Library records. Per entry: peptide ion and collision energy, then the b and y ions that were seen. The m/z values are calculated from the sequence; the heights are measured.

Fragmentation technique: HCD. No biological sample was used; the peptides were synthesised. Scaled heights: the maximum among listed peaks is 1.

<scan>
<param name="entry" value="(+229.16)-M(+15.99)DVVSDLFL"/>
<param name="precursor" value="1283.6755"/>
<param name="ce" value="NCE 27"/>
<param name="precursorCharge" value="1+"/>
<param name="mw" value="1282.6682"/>
<peak_mz>279.170 377.206 492.233 591.301 690.369 777.401 892.428 1005.512 1152.581</peak_mz>
<rel_int>0.01 0.14 0.31 0.40 0.64 0.22 1.00 0.81 0.74</rel_int>
<assignment>"y2" "b1" "b2" "b3" "b4" "b5" "b6" "b7" "b8"</assignment>
</scan>

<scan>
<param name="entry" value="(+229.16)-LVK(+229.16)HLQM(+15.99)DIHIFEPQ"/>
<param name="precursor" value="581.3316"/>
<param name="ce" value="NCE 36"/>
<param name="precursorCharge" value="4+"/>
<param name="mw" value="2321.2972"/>
<peak_mz>147.076 244.129 312.885 343.254 393.266 400.294 442.277 468.823 480.620 518.314 525.365 564.001 589.395 601.695 650.718 662.912 693.732 720.426 776.968 845.497</peak_mz>
<rel_int>0.33 0.77 0.02 0.02 0.06 0.06 0.04 0.21 0.43 0.22 0.12 1.00 0.08 0.15 0.06 0.01 0.08 0.42 0.44 0.09</rel_int>
<assignment>"y1" "y2" "b4 3+" "b1" "b6 3+" "b3 2+" "b7 3+" "b4 2+" "b8 3+" "b9 3+" "b5 2+" "b10 3+" "b6 2+" "b11 3+" "b12 3+" "b7 2+" "b13 3+" "b8 2+" "b9 2+" "b10 2+"</assignment>
</scan>

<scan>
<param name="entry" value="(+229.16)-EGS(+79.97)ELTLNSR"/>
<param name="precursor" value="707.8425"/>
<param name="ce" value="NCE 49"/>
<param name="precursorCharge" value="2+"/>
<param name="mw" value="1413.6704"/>
<peak_mz>175.119 262.151 359.213 376.194 416.234 489.278 590.326 703.410 712.275 832.452</peak_mz>
<rel_int>1.00 0.37 0.65 0.21 0.40 0.19 0.10 0.13 0.02 0.03</rel_int>
<assignment>"y1" "y2" "b1" "y3" "b2" "y4" "y5" "y6" "b4" "y7"</assignment>
</scan>

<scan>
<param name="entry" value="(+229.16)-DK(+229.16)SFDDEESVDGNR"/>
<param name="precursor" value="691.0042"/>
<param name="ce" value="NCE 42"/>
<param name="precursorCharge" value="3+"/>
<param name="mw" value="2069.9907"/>
<peak_mz>175.119 289.162 345.197 346.183 351.731 395.247 461.210 468.781 526.295 560.279 583.808 647.311 648.330 712.851 756.367 776.353 863.415 863.908 905.396 1020.423</peak_mz>
<rel_int>0.39 0.03 0.21 1.00 0.04 0.04 0.05 0.03 0.17 0.02 0.26 0.07 0.10 0.08 0.04 0.03 0.02 0.03 0.06 0.04</rel_int>
<assignment>"y1" "y2" "b1" "y3" "b2 2+" "b3 2+" "y4" "b4 2+" "b5 2+" "y5" "b6 2+" "y6" "b7 2+" "b8 2+" "b9 2+" "y7" "b11 2+" "y13 2+" "y8" "y9"</assignment>
</scan>

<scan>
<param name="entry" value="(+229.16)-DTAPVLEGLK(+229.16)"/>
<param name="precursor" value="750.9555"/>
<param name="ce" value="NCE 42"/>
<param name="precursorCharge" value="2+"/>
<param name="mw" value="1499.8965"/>
<peak_mz>345.197 376.276 446.245 489.360 517.282 546.381 614.335 675.424 713.403 788.508 826.487 887.576 955.530 984.629 1012.551 1055.666 1125.635 1156.714</peak_mz>
<rel_int>0.91 0.76 1.00 0.16 0.91 0.64 0.29 0.27 0.39 0.28 0.17 0.05 0.12 0.29 0.10 0.04 0.02 0.03</rel_int>
<assignment>"b1" "y1" "b2" "y2" "b3" "y3" "b4" "y4" "b5" "y5" "b6" "y6" "b7" "y7" "b8" "y8" "b9" "y9"</assignment>
</scan>

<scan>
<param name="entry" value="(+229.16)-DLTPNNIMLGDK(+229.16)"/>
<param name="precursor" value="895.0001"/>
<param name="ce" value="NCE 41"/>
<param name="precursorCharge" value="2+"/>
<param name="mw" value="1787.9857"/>
<peak_mz>345.197 376.276 458.281 491.303 548.324 559.329 661.408 770.425 792.449 884.468 905.533 997.552 1019.576 1128.592 1133.619 1230.671 1413.724</peak_mz>
<rel_int>1.00 0.84 0.54 0.08 0.24 0.44 0.16 0.08 0.16 0.19 0.04 0.06 0.03 0.04 0.01 0.06 0.02</rel_int>
<assignment>"b1" "y1" "b2" "y2" "y3" "b3" "y4" "b5" "y5" "b6" "y6" "b7" "y7" "b8" "y8" "y9" "b11"</assignment>
</scan>

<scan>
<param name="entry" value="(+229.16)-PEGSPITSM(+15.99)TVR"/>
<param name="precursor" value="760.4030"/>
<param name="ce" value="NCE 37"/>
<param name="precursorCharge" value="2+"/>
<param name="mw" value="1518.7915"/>
<peak_mz>175.119 274.187 375.235 456.266 513.287 600.319 697.372 810.456 911.504 998.536 1007.519 1064.541 1145.571</peak_mz>
<rel_int>0.93 0.34 0.22 0.72 0.33 1.00 0.09 0.67 0.35 0.26 0.04 0.08 0.05</rel_int>
<assignment>"y1" "y2" "y3" "b2" "b3" "b4" "b5" "b6" "b7" "b8" "y9" "y10" "b9"</assignment>
</scan>

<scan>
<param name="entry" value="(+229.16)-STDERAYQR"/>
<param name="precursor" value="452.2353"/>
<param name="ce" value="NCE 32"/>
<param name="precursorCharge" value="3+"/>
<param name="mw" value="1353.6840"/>
<peak_mz>175.119 303.178 317.202 347.193 409.714 411.714 418.250 445.232 466.241 526.764 533.277 537.278 590.793 662.319</peak_mz>
<rel_int>0.09 0.02 0.01 0.10 0.04 1.00 0.02 0.02 0.05 0.04 0.66 0.11 0.05 0.03</rel_int>
<assignment>"y1" "y2" "b1" "y5 2+" "b5 2+" "y6 2+" "b2" "b6 2+" "y3" "b7 2+" "b3" "y4" "b8 2+" "b4"</assignment>
</scan>

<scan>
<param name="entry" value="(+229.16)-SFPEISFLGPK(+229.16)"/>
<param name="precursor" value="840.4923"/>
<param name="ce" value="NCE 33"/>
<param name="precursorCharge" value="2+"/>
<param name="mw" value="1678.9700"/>
<peak_mz>317.202 376.276 464.271 473.328 530.350 561.323 608.861 643.434 682.395 690.366 790.502 803.450 877.534 890.482 990.619 1037.551 1119.661 1150.635 1207.656 1216.714 1363.782</peak_mz>
<rel_int>0.65 0.15 0.99 0.64 1.00 0.03 0.04 0.32 0.04 0.36 0.17 0.22 0.34 0.18 0.12 0.17 0.04 0.20 0.14 0.46 0.08</rel_int>
<assignment>"b1" "y1" "b2" "y2" "y3" "b3" "y9 2+" "y4" "y10 2+" "b4" "y5" "b5" "y6" "b6" "y7" "b7" "y8" "b8" "b9" "y9" "y10"</assignment>
</scan>